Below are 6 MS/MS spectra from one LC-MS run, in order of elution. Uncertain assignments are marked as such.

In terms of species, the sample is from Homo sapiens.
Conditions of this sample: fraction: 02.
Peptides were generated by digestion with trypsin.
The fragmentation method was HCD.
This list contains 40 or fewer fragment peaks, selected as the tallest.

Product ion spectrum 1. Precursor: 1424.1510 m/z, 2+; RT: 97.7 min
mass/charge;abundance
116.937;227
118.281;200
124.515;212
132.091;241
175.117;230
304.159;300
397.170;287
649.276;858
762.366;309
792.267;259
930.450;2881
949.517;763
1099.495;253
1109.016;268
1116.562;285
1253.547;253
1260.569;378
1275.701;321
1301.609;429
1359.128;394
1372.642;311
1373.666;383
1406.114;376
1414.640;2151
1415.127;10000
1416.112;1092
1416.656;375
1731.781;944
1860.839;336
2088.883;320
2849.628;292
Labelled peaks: y1 +R = 175.12 | y2 +E = 304.16 | y5 +SEE = 649.28 | y6 +L = 762.37 | y8 +PA = 930.45 | y12 = 1301.61 | y13 +A = 1372.64 | y18 = 1731.78 | y19 +E = 1860.84 | y28++ = 1359.13 | b24++ = 1099.50 | b4-H2O = 397.17 | parent-H2O++ = 1414.64 | parent-NH3++ = 1415.13
Proposed sequence: EPTSSEQGGLEGSGSAAGEGKPALSEEER picked at isotope +1
Match confidence: 85%
Alternative assignments: EPTSSEQ[Deamidated]GGLEGSGSAAGEGKPALSEEER (5%)
Elemental formula: C114H184N34O51
Explained intensity: 76%

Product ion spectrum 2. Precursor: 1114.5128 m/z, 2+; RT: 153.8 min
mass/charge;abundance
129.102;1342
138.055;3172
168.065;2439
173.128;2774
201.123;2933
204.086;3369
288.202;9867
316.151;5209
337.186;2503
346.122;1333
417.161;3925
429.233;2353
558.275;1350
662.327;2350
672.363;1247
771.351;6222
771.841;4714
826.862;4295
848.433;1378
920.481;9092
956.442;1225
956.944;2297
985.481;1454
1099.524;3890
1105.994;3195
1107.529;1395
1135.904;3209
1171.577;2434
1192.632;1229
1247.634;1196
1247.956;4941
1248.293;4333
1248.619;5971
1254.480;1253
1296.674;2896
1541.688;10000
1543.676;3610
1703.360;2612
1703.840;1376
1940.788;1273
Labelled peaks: y2 +LR = 288.20 | y5 +C[Carbamidomethyl]VD = 662.33 | y7 +SV = 848.43 | y8 +H = 985.48 | y10 +GG = 1099.52 | y14 = 1541.69 | y14++ = 771.35 | y17++ +LEQ = 956.44 | b2 +SI = 201.12 | b3 +D = 316.15 | b4 +L = 429.23 | b5 +E = 558.28 | y15-NH3++ = 826.86 | a2 = 173.13 | y17++ isotope = 956.94
Proposed sequence: SIDLEQPNC[Carbamidomethyl]AGGHSVC[Carbamidomethyl]VDLR picked at isotope +1
Match confidence: 65%
Alternative assignments: SIDLEQ[Deamidated]PNC[Carbamidomethyl]AGGHSVC[Carbamidomethyl]VDLR (25%)

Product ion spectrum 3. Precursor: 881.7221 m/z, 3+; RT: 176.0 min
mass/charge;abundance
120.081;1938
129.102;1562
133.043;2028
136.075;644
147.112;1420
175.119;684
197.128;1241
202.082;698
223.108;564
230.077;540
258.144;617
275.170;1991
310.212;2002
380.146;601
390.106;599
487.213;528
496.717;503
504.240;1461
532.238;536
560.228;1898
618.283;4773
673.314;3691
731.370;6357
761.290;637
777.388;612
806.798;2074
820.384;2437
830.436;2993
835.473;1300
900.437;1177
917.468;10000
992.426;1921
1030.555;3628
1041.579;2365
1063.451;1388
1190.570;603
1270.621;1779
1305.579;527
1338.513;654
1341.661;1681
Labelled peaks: y1 +K = 147.11 | y2 +Q = 275.17 | y4 +ND = 504.24 | y5 +N = 618.28 | y6 +L = 731.37 | y7 +V = 830.44 | y8 +S = 917.47 | y9 +L = 1030.56 | y10 +C[Carbamidomethyl] = 1190.57 | b2 +NS = 202.08 | b4++ +DK = 223.11 | b5 +D = 560.23 | b6 +I = 673.31 | b7 +F = 820.38 | b9 +GD = 992.43 | b9++ = 496.72 | b10 +A = 1063.45 | b10++ = 532.24 | b12 +C[Carbamidomethyl]D = 1338.51 | b14++ +NC[Carbamidomethyl] = 806.80 | y1-H2O = 129.10 | y2-NH3 = 258.14 | y4-NH3 = 487.21 | y8-NH3 = 900.44 | internal DN = 230.08 | internal C[Carbamidomethyl]DN = 390.11 | imm(F) = 120.08 | imm(C(cam)) = 133.04
Proposed sequence: NSDKDIFGDAC[Carbamidomethyl]DNC[Carbamidomethyl]LSVLNNDQK picked at isotope +1
Match confidence: 90%
Alternative assignments: n/a
Elemental formula: C106H168N32O43S2
Explained intensity: 81%

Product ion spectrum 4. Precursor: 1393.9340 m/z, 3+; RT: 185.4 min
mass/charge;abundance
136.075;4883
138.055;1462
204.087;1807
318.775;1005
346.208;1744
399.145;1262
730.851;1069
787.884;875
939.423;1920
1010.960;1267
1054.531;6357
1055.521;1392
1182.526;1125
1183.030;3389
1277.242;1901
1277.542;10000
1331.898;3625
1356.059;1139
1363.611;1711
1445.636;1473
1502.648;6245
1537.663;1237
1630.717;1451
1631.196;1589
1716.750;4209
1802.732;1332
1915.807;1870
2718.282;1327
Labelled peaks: y3 +QAK = 346.21 | y9 = 1054.53 | y12++ +YKN[Deamidated] = 730.85 | y18++ = 1010.96 | y22++ = 1183.03 | y26++ = 1445.64 | y27++ +N = 1502.65 | y29++ +WA = 1631.20 | y31++ +GN = 1716.75 | y35++ = 1915.81 | y35+++ = 1277.54 | y36+++ +Y = 1331.90 | imm(Y) = 136.08
Proposed sequence: ADYPEGDGNWANYNTFGSAEAATSDDYKN[Deamidated]PGYYDIQAK
Match confidence: 40%
Alternative assignments: ADYPEGDGNWANYNTFGSAEAATSDDYKNPGYYDIQAK picked at isotope +1 (15%); ADYPEGDGN[Deamidated]WANYNTFGSAEAATSDDYKNPGYYDIQAK (15%); ADYPEGDGNWANYN[Deamidated]TFGSAEAATSDDYKNPGYYDIQAK (10%); anything else (20%)

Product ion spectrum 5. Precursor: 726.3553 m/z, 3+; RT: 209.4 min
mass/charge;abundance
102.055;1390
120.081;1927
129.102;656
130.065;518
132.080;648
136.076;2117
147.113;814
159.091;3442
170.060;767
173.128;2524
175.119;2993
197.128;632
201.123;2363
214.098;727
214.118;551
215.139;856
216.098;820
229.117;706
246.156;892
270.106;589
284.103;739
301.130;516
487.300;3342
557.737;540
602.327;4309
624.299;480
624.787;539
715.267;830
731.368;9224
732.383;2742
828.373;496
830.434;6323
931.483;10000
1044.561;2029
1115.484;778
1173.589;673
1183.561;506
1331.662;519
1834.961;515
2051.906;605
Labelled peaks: y1 +R = 175.12 | y2 +A = 246.16 | y4 +QL = 487.30 | y5 +D = 602.33 | y6 +E = 731.37 | y7 +V = 830.43 | y8 +T = 931.48 | y9 +I = 1044.56 | y10 +E = 1173.59 | y12 +GT = 1331.66 | b2 +WN = 301.13 | b2-NH3 = 284.10 | b6-NH3 = 715.27 | internal TV-CO = 173.13 | internal TL-H2O = 197.13 | internal TV = 201.12 | internal TL = 215.14 | internal NT = 216.10 | internal VE = 229.12 | imm(E) = 102.06 | imm(W) = 159.09
Proposed sequence: WNTDNTLGTEITVEDQLAR picked at isotope +1
Match confidence: 80%
Alternative assignments: WNTDN[Deamidated]TLGTEITVEDQLAR (5%)

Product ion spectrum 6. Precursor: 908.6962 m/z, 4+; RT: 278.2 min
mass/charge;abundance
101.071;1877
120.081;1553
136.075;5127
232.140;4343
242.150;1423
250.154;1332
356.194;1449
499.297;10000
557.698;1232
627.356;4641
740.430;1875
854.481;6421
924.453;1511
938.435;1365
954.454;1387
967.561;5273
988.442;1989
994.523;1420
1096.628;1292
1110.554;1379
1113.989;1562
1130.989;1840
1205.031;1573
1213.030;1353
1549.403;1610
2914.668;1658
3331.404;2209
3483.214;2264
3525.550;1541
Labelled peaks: y2 +GR = 232.14 | y5 +PAV = 499.30 | y5++ = 250.15 | y6 +Q = 627.36 | y7 +L = 740.43 | y8 +N = 854.48 | y9 +L = 967.56 | b20++ = 1130.99 | internal LQ = 242.15 | internal QLN = 356.19 | imm(Q) = 101.07 | imm(F) = 120.08 | imm(Y) = 136.08
Proposed sequence: N[Deamidated]GNPNGEGLPHWPLFDQEEQYLQLNLQPAVGR
Match confidence: 35%
Alternative assignments: NGNPN[Deamidated]GEGLPHWPLFDQEEQYLQLNLQPAVGR (15%); anything else (50%)